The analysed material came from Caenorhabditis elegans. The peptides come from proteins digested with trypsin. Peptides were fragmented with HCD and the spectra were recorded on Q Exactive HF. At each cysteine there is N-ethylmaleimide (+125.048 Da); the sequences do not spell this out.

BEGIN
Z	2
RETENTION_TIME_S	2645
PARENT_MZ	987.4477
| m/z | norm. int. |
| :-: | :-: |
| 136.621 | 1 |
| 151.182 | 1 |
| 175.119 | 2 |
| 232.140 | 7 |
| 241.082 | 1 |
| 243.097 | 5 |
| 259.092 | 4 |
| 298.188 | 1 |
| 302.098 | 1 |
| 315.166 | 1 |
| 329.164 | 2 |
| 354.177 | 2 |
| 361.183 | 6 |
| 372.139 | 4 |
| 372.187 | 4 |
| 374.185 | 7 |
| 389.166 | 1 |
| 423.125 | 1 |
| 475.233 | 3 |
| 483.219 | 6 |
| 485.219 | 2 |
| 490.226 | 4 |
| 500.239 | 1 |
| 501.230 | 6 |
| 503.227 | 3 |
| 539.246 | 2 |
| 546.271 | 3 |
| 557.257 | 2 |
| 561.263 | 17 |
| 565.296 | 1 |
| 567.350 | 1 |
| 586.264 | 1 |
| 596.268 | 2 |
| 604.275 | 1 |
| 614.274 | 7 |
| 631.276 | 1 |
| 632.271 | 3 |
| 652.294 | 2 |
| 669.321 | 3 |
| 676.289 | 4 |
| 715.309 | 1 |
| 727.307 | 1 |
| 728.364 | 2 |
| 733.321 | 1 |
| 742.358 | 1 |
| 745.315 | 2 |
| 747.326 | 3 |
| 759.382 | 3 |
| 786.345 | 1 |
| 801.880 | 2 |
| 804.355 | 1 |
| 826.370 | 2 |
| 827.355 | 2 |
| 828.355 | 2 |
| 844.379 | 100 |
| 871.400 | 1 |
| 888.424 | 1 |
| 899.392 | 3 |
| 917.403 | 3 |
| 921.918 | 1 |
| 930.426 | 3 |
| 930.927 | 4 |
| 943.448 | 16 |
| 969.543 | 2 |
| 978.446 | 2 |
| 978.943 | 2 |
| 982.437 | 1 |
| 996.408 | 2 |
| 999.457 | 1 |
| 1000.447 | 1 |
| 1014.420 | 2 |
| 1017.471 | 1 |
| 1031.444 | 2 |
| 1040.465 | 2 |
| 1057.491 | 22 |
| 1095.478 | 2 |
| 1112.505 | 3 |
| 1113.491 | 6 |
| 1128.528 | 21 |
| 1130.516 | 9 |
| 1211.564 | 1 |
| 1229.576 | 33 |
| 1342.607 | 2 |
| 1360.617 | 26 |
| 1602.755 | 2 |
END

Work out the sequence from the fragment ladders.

The neutral mass calculated from the precursor m/z 987.4477 and charge 2+ is 1972.881 Da.

Stepping through the y ions from the C-terminus, beginning from water plus a proton (19.018):
y1 175.119: +156.101 = R
y2 232.140: +57.021 = G
y3 361.183: +129.043 = E
y4 490.226: +129.043 = E
y5 561.263: +71.037 = A
y6 676.289: +115.026 = D
y7 747.326: +71.037 = A
y8 844.379: +97.053 = P
y9 943.448: +99.069 = V
y10 1057.491: +114.043 = N
y11 1128.528: +71.037 = A
y12 1229.576: +101.048 = T
y13 1360.617: +131.041 = M
y? 1602.755: +242.138 = a mass that would fit E + L/I, or K + N
From the final y ion to the whole peptide (MH+): 371.13 = a gap, not read here

Start at 1.007 (a proton) and follow the b series from the N-terminus:
b2 243.097: +242.090 = a mass that would fit N + Q
b3 372.139: +129.042 = E
b? 614.274: +242.135 = a mass that would fit E + L/I, or K + N
b? 745.315: +131.041 = M
b? 917.403: +172.088 = a mass that would fit A + T
b? 1031.444: +114.041 = N
b? 1130.516: +99.072 = V

Together the steps give <242.090>E<242.135>MTANVPADAEEGR, with each open stretch written as its mass.

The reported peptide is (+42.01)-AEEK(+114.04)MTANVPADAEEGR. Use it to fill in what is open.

Gap 242.090 -> (+42.01)-AE (242.090)
Gap 242.135 -> K(+114.04) (242.138)
The peptide's calculated mass is 1972.880 Da.

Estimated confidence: 0.99
Annotation: 175.119 [y1], 232.140 [y2], 241.082 [internal EE-H2O], 243.097 [b2], 259.092 [internal EE], 354.177 [internal EK(+114.04)-H2O], 361.183 [y3], 372.139 [b3], 372.187 [internal EK(+114.04)], 374.185 [internal K(+114.04)M], 475.233 [internal K(+114.04)MT], 483.219 [internal EEK(+114.04)-H2O], 485.219 [internal EK(+114.04)M-H2O], 490.226 [y4], 501.230 [internal EEK(+114.04)], 503.227 [internal EK(+114.04)M], 546.271 [internal K(+114.04)MTA], 561.263 [y5], 596.268 [b4-H2O], 604.275 [internal EK(+114.04)MT], 614.274 [b4], 632.271 [internal EEK(+114.04)M], 676.289 [y6], 727.307 [b5-H2O], 745.315 [b5], 747.326 [y7], 801.880 [y14^2+], 826.370 [y8-H2O], 827.355 [y8-NH3], 828.355 [b6-H2O], 844.379 [y8], 899.392 [b7-H2O], 917.403 [b7], 921.918 [y16-H2O^2+], 930.927 [y16^2+], 943.448 [y9], 978.446 [parent-H2O^2+], 978.943 [parent-NH3^2+], 1014.420 [b8-NH3], 1031.444 [b8], 1040.465 [y10-NH3], 1057.491 [y10], 1112.505 [b9-H2O], 1113.491 [b9-NH3], 1128.528 [y11], 1130.516 [b9], 1211.564 [y12-H2O], 1229.576 [y12], 1342.607 [y13-H2O], 1360.617 [y13], 1602.755 [y14]